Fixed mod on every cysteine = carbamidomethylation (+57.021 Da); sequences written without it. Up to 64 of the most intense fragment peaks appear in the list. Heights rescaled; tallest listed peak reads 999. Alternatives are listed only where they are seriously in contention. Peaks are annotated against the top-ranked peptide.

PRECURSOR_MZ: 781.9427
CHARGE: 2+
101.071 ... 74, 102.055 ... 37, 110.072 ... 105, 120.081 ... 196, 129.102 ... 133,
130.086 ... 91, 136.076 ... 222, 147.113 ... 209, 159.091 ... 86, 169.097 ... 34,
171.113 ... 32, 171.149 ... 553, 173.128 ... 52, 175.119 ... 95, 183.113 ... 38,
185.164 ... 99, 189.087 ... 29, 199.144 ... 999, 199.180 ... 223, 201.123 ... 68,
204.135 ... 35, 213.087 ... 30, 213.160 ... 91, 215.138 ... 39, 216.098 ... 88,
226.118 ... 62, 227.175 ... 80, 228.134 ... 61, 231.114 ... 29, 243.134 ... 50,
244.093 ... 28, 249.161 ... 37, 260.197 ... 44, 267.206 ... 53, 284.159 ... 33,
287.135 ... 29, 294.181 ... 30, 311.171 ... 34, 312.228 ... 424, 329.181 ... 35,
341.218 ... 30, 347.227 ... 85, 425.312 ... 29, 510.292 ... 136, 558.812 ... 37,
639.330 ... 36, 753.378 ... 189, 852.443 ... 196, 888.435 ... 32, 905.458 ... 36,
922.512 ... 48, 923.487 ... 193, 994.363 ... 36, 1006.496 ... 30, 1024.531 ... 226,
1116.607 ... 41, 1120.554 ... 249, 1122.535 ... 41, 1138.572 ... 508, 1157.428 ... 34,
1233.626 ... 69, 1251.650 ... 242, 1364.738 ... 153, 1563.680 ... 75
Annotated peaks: 199.14 = b(2), 171.15 = a(2), 1138.57 = y(10), 312.23 = b(3), 1120.55 = y(10)-H2O, 1251.65 = y(11), 1024.53 = y(9), 199.18 = LL-CO internal, 136.08 = immonium Y, 147.11 = y(1), 852.44 = y(7), 923.49 = y(8), 753.38 = y(6), 1364.74 = y(12), 510.29 = y(4), 129.10 = y(1)-H2O, 185.16 = VL-CO internal, 213.16 = VL internal, 130.09 = y(1)-NH3, 216.10 = NT internal, 347.23 = y(3), 227.18 = LL internal, 201.12 = SI internal, 228.13 = LN internal, 173.13 = SI-CO internal, 260.20 = y(2), 183.11 = SI-H2O internal, 102.06 = immonium E, 639.33 = y(5), 329.18 = LNT internal, 311.17 = LNT-H2O internal, 171.11 = AV internal, 341.22 = LLN internal, 425.31 = b(4), 287.14 = NTA internal, 244.09 = NE internal
Proposed peptide: VVLLNTAVNEYSIK, probability 0.99
Molecular formula: C71H119N17O22; Monoisotopic mass: 1561.8716 Da; Bond coverage: 12 of 13; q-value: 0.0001; Taxon: Danio rerio

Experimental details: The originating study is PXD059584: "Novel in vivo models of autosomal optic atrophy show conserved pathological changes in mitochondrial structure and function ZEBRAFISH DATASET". The sample comes from Danio rerio. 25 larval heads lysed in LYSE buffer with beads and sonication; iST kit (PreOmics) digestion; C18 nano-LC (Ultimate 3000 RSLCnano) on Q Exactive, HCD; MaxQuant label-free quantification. Recorded for this sample: material: larval heads. Cleaved with trypsin. Analysis was carried out on Q Exactive. Processing: isotope clusters collapsed and converted to charge 1; other peaks left as measured.